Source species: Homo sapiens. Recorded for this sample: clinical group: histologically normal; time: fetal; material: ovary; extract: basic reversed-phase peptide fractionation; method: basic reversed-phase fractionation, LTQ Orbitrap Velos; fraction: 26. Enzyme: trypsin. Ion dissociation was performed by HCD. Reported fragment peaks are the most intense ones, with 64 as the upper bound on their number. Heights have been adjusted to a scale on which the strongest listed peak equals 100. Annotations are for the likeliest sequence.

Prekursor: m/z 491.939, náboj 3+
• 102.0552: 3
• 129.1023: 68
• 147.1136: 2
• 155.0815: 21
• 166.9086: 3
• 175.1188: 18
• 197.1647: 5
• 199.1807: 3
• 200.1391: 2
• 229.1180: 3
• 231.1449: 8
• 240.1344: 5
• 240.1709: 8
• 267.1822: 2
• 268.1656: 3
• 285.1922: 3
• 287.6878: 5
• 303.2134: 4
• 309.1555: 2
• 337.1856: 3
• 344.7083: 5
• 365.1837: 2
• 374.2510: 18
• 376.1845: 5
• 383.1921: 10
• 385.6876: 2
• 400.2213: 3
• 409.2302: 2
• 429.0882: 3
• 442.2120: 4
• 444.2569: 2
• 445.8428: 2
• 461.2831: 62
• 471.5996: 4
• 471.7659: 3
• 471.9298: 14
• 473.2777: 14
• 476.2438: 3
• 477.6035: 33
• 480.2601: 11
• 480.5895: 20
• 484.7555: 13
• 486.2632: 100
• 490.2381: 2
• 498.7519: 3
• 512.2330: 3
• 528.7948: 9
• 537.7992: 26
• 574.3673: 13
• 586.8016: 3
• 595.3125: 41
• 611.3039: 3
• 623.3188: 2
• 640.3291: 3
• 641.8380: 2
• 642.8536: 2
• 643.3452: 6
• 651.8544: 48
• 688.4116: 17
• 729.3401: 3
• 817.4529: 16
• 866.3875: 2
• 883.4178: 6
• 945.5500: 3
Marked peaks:
175.1188: y1
303.2134: y2
374.2510: y3
461.2831: y4
231.1449: y4^2
574.3673: y5
287.6878: y5^2
688.4116: y6
344.7083: y6^2
817.4529: y7
409.2302: y7^2
945.5500: y8
473.2777: y8^2
537.7992: y9^2
595.3125: y10^2
651.8544: y11^2
285.1922: b2
400.2213: b3
444.2569: y4-NH3
528.7948: y9-H2O^2
586.8016: y10-NH3^2
642.8536: y11-H2O^2
643.3452: y11-NH3^2
267.1822: b2-H2O
268.1656: b2-NH3
383.1921: b3-NH3
512.2330: b4-NH3
640.3291: b5-NH3
883.4178: b7-NH3
442.2120: b7-NH3^2
498.7519: b8-NH3^2
641.8380: b11-NH3^2
486.2632: p-NH3^3
200.1391: int(AK)
229.1180: int(LD)
102.0552: E immonium
Sequence: (carb)-KLDEKENLSAKR - very high, 99%
Modified residues: carbamylation on the N-terminus; Bonds covered: 11 of 11; From protein: SUMO-activating enzyme subunit 2 (UBA2, Q9UBT2); Species: Homo sapiens; Measured neutral mass: 1472.795 Da; Residues whose order the peaks leave open: none